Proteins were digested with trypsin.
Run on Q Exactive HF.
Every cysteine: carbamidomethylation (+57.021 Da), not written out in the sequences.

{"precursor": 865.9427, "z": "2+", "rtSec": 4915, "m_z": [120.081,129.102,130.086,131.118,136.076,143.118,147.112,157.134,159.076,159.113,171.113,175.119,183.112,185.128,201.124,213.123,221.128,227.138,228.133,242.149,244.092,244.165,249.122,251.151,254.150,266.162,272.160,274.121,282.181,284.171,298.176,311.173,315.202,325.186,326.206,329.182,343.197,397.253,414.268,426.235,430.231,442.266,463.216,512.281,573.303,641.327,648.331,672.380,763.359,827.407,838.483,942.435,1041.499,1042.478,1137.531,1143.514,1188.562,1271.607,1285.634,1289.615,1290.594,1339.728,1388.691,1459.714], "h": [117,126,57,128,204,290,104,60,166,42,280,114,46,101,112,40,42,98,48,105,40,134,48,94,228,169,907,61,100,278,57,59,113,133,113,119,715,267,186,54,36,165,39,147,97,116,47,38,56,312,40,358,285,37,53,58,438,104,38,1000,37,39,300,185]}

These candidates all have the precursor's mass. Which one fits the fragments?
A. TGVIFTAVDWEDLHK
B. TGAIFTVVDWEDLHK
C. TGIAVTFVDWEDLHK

Answer: C
The b and y ion matches total 9 for A, 11 for B and 16 for C.

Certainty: 99%
Ion assignments: 147.112 y1, 284.171 y2, 397.253 y3, 512.281 y4, 641.327 y5, 827.407 y6, 942.435 y7, 1041.499 y8, 1188.562 y9, 1289.615 y10, 1388.691 y11, 1459.714 y12, 159.076 b2, 272.160 b3, 343.197 b4, 442.266 b5, 129.102 y1-18, 130.086 y1-17, 266.162 y2-18, 1271.607 y10-18, 254.150 b3-18, 325.186 b4-18, 244.165 a3, 315.202 a4, 414.268 a5, 143.118 int(GI-28), 157.134 int(IA-28), 171.113 int(GI), 183.112 int(VT-18), 185.128 int(IA), 201.124 int(VT), 221.128 int(TF-28), 242.149 int(GIA), 249.122 int(TF), 251.151 int(LH), 463.216 int(TFVD), 120.081 imm. F